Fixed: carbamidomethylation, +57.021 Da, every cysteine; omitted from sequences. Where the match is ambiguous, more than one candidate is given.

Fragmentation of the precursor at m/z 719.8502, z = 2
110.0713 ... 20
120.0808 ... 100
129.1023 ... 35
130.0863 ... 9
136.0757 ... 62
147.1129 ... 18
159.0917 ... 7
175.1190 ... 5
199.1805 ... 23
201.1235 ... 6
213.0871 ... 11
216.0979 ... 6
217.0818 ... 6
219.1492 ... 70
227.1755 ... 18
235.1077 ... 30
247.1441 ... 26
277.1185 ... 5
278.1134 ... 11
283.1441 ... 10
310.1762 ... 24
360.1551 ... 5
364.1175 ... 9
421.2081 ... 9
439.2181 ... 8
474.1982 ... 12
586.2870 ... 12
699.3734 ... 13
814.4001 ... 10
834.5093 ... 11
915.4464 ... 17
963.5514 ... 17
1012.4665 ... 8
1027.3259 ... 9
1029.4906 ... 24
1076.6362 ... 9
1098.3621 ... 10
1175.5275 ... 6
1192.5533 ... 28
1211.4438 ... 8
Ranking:
  VFYNTDLFEYK (99%)
Molecular formula: C70H95N13O20
Precursor error: +2.9 ppm
Intensity explained: 70%
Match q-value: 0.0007
From protein: Synaptic vesicle glycoprotein 2A (SV2A, Q29397)
Position in protein: 555-565
Protein's organism: Bos taurus
Peptide ends: one end was not made by the enzyme
Residues the ladder does not order: V1-F2
Identified fragments: {"120.0808": "Imm-F", "219.1492": "a2", "136.0757": "Imm-Y", "129.1023": "y1-H2O", "1192.5533": "y9", "247.1441": "b2", "310.1762": "y2", "1029.4906": "y8", "147.1129": "y1", "915.4464": "y7", "699.3734": "y5", "586.2870": "y4", "278.1134": "int. YN", "814.4001": "y6", "130.0863": "y1-NH3", "421.2081": "y3-H2O", "439.2181": "y3", "1012.4665": "y8-NH3", "216.0979": "int. NT", "1175.5275": "y9-NH3", "217.0818": "int. TD", "277.1185": "int. FE"}

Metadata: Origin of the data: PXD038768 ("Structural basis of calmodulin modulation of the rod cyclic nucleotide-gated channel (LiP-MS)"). This sample is of Bos taurus origin. Rod outer segments in LiP buffer, calmodulin titration, 5 min proteinase K or water, boiled, deoxycholate, TCEP/iodoacetamide, trypsin/Lys-C, C18 cleanup; Easy-nLC 1200 C18 120 min gradient, Orbitrap Exploris 480, 41-window DIA; pooled DDA for library. Sample conditions: material: rod outer segment membranes. Protein cleavage by trypsin. Spectra were acquired by HCD fragmentation; the instrument was Orbitrap Exploris 480.